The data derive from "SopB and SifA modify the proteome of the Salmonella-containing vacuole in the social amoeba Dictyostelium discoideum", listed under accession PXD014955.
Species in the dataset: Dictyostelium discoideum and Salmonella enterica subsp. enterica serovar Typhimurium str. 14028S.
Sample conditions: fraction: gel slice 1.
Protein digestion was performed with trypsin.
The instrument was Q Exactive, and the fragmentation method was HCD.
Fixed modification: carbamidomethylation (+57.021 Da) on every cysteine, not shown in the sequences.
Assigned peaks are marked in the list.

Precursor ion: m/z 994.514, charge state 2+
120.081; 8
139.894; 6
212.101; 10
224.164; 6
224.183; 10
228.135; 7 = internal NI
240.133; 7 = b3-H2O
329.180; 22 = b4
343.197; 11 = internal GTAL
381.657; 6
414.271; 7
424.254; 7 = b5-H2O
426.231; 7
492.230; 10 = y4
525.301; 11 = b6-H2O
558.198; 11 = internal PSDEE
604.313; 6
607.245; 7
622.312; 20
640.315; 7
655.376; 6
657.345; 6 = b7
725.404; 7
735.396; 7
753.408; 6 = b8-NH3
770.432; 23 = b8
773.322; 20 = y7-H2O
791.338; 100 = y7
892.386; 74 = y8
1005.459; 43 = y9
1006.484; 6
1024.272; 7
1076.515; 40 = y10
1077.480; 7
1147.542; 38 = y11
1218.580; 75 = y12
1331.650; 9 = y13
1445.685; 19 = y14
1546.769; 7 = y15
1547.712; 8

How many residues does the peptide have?
Residue count: 20.

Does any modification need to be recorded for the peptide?
No.

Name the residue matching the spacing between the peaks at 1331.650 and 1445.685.
Taking the difference yields 114.035, in agreement with asparagine (N), residue mass 114.043.

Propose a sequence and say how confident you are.
VGTALTNIAAAITPSDEESK [99%]

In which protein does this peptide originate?
Nhe3 (nhe3, Q54CP6, Dictyostelium discoideum), residues 459 to 478.

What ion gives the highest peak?
The peak at m/z 791.338 is y7: the last 7 residues (PSDEESK), charge 1+.

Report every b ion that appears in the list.
b4, b7 and b8.